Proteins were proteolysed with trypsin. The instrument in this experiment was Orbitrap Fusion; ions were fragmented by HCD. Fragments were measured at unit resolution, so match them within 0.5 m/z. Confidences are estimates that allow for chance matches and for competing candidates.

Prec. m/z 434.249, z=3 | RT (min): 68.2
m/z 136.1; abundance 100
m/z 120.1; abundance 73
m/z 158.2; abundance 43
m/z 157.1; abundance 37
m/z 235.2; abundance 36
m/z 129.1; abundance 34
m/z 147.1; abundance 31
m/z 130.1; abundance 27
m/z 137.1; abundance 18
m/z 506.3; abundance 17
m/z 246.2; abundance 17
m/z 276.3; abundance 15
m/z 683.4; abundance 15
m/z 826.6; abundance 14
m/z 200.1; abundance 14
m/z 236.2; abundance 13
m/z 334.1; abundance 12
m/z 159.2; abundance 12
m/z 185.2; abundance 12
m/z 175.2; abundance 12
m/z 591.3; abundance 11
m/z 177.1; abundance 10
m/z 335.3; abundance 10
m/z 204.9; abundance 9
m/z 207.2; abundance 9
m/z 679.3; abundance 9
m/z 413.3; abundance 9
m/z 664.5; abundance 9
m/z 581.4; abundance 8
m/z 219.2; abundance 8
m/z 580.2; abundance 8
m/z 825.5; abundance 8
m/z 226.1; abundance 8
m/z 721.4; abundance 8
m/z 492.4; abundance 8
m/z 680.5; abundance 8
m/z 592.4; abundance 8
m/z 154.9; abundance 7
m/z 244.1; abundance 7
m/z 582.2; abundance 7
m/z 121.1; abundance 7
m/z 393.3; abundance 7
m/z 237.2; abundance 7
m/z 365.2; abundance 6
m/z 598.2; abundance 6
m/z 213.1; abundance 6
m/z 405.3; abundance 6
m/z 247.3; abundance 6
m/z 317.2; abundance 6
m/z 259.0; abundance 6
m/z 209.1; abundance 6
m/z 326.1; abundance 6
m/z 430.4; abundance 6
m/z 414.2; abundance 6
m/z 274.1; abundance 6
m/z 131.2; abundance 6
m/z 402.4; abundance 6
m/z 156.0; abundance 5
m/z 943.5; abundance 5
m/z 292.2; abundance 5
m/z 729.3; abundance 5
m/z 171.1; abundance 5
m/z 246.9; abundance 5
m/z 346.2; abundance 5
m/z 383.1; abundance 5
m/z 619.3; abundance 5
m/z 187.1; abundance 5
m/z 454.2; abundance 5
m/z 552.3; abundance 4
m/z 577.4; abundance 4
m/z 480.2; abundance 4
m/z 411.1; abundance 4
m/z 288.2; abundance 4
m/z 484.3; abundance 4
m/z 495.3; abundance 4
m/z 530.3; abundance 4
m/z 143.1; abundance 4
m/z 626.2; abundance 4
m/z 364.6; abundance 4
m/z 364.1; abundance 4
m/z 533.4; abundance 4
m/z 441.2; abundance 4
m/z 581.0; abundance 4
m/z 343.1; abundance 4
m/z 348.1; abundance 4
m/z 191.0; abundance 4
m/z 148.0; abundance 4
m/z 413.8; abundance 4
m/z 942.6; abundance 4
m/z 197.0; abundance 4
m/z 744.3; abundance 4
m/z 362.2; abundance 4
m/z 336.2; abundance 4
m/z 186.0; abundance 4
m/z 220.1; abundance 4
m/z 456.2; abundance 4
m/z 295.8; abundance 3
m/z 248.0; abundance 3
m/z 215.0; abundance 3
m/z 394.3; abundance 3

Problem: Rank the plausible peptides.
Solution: LAGAYPHVVFVK
Match confidence: 0.99

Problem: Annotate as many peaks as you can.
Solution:
ion	m/z
y1 +K	147.1
y2 +V	246.2
y3 +F	393.3
y4 +V	492.4
y5 +V	591.3
y7 +PH	825.5
y7^2+	413.3
b2 +LA	185.2
y1-18	129.1
a2	157.1
Imm-F	120.1
Imm-Y	136.1

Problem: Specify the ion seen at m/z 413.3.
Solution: m/z 413.3 is labelled y7^2+, which refers to the last 7 residues (PHVVFVK), charge 2+.

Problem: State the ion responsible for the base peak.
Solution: Ion Imm-Y is the peak at m/z 136.1: the immonium ion of tyrosine.

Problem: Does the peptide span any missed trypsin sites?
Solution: Zero missed sites.

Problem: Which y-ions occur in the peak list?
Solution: y1, y2, y3, y4, y5 and y7.